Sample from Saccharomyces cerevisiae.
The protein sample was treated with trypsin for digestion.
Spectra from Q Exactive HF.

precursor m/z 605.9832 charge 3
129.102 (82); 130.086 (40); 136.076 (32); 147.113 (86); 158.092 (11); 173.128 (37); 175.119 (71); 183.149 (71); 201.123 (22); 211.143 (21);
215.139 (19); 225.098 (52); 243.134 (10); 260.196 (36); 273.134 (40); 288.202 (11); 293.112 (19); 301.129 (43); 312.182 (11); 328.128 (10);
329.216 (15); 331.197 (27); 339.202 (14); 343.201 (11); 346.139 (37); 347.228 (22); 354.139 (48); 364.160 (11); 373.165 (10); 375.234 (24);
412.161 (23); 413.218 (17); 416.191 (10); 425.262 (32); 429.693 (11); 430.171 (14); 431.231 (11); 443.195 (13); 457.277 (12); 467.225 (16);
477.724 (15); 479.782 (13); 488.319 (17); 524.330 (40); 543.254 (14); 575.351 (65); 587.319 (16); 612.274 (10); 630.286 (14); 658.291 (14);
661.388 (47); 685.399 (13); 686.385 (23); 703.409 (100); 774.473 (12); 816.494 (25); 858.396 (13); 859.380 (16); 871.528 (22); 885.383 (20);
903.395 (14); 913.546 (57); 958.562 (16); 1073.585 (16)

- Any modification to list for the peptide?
  None.

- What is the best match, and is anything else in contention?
  1) HYEISIDSPIHVLHR - 0.90

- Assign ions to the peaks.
  y1 175.119, y3 425.262, y4 524.330, y5 661.388, y5^2 331.197, y6 774.473, y7 871.528, y8 958.562, y8^2 479.782, y9 1073.585, b2 301.129, b3 430.171, b4 543.254, b5 630.286, b7 858.396, y1-NH3 158.092, b3-H2O 412.161, b5-H2O 612.274, a2 273.134, Y immonium 136.076

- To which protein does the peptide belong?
  Arrestin-related trafficking adapter 3 (ALY2, P47029), residues 513 to 527.

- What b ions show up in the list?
  b2, b3, b4, b5 and b7.

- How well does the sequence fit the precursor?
  Using the theoretical m/z of 605.9882, one obtains an error of -8.2 ppm.